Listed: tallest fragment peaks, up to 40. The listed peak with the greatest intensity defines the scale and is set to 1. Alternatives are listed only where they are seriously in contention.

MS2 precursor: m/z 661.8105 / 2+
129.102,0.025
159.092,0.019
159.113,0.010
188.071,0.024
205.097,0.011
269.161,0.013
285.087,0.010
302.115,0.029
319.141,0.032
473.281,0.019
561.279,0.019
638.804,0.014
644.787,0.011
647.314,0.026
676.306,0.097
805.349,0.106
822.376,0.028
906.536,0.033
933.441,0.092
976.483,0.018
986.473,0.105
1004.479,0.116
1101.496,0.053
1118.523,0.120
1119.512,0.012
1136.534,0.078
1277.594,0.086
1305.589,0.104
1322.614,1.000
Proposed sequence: RQFEDEKANW (secure, 99%)
Elemental formula: C58H83N17O19
Calculated mass: 1321.6051 Da
Precursor error: +1.0 ppm
Explained intensity: 80%
Bond coverage: 6 of 9
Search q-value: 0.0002
Residues whose order the peaks leave open: R1-E4
Fragment ions:
129.102,0.025 ?
159.092,0.019 imm W
159.113,0.010 ?
188.071,0.024 ?
205.097,0.011 y1
269.161,0.013 ?
285.087,0.010 ?
302.115,0.029 y2-NH3
319.141,0.032 y2
473.281,0.019 ?
561.279,0.019 b4
638.804,0.014 ?
644.787,0.011 ?
647.314,0.026 y5
676.306,0.097 b5
805.349,0.106 b6
822.376,0.028 ?
906.536,0.033 ?
933.441,0.092 b7
976.483,0.018 a8
986.473,0.105 b8-H2O
1004.479,0.116 b8
1101.496,0.053 b9-NH3
1118.523,0.120 b9
1119.512,0.012 ?
1136.534,0.078 ?
1277.594,0.086 ?
1305.589,0.104 ?
1322.614,1.000 prec

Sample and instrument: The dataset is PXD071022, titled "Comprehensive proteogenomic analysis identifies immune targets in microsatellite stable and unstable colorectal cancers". The sample derives from Homo sapiens. The sample: material: primary tumor tissue (colon); clinical group: gastrointestinal stromal tumor; extract: HLA class I peptides (W6/32 immunoprecipitation). Measurement was carried out with no protease digestion. MS/MS acquired on Orbitrap Ascend.